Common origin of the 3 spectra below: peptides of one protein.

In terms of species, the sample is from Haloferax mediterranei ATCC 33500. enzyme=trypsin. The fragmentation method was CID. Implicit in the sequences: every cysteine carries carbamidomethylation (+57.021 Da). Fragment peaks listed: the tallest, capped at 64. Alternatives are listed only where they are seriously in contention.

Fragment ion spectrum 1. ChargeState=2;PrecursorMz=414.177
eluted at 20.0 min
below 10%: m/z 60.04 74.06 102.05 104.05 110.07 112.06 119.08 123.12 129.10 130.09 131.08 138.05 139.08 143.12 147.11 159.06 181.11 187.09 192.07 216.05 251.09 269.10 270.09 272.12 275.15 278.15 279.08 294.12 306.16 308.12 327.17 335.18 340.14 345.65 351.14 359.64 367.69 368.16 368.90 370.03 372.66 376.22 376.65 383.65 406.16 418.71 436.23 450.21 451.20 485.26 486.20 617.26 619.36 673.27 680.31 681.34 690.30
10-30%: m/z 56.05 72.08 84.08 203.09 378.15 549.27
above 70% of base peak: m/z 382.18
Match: M[Oxidation]MVDGMK
Estimated confidence: very likely, 95%
Lower-ranked matches: none in contention
Peak assignments: 72.08 [imm. V], 84.08 [imm. K-NH3], 104.05 [imm. M], 130.09 [y_1-NH3], 147.11 [y_1], 251.09 [a_2], 278.15 [y_2], 279.08 [b_2], 335.18 [y_3], 378.15 [b_3], 382.18 [precursor-CH4SO^2], 450.21 [y_4], 549.27 [y_5], 680.31 [y_6]

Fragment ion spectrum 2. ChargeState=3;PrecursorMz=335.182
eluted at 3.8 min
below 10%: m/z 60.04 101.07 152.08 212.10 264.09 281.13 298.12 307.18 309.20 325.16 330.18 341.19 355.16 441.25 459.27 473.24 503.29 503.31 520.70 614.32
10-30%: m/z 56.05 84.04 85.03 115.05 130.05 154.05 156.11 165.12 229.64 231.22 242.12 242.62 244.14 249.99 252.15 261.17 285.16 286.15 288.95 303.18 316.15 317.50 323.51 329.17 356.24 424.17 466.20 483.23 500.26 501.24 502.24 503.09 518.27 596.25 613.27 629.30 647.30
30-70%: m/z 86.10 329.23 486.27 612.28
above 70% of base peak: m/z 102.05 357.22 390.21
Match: RSIEQSQR
Estimated confidence: near certain, 99%
Lower-ranked matches: none in contention
Peak assignments: 60.04 [imm. S], 84.04 [imm. E-H2O], 86.10 [imm. L/I], 102.05 [imm. E], 244.14 [b_2], 286.15 [y_2-NH3], 303.18 [y_2], 329.17 [precursor-H2O^3], 329.23 [a_3], 357.22 [b_3], 390.21 [y_3], 486.27 [b_4], 500.26 [y_4-H2O], 501.24 [y_4-NH3], 518.27 [y_4], 614.32 [b_5], 629.30 [y_5-H2O], 647.30 [y_5]

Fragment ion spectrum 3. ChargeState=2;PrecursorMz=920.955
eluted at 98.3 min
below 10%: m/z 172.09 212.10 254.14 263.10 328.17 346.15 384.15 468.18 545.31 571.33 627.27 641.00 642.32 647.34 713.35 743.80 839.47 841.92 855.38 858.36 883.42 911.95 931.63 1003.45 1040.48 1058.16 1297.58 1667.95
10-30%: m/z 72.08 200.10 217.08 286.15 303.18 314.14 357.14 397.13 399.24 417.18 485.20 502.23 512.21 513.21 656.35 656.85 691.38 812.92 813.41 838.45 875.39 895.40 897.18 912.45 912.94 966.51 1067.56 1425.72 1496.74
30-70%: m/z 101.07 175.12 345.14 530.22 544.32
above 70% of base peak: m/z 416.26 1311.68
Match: SEQANPFTQFFQLQR
Estimated confidence: near certain, 99%
Lower-ranked matches: none in contention
Peak assignments: 101.07 [imm. Q], 175.12 [y_1], 200.10 [QA internal], 212.10 [NP internal], 286.15 [y_2-NH3], 303.18 [y_2], 314.14 [QAN internal], 345.14 [b_3], 399.24 [y_3-NH3], 416.26 [y_3], 502.23 [a_5], 512.21 [b_5-H2O], 530.22 [b_5], 544.32 [y_4], 627.27 [b_6], 647.34 [y_10-H2O^2], 656.35 [y_10^2], 691.38 [y_5], 713.35 [y_11^2], 812.92 [y_13^2], 813.41 [y_13^2 isotope], 838.45 [y_6], 858.36 [b_8-NH3], 875.39 [b_8], 911.95 [precursor-H2O^2], 912.45 [precursor-NH3^2], 966.51 [y_7], 1003.45 [b_9], 1067.56 [y_8], 1297.58 [b_11], 1311.68 [y_10], 1425.72 [y_11], 1496.74 [y_12]

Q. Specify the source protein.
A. PHA granule-associated protein PhaP (phaP, I3R9Z2).

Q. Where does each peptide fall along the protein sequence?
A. SEQANPFTQFFQLQR (2-16), RSIEQSQR (17-24), MMVDGMK (39-45).

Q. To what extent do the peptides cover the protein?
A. Coverage: 30 of 154 residues, 19%.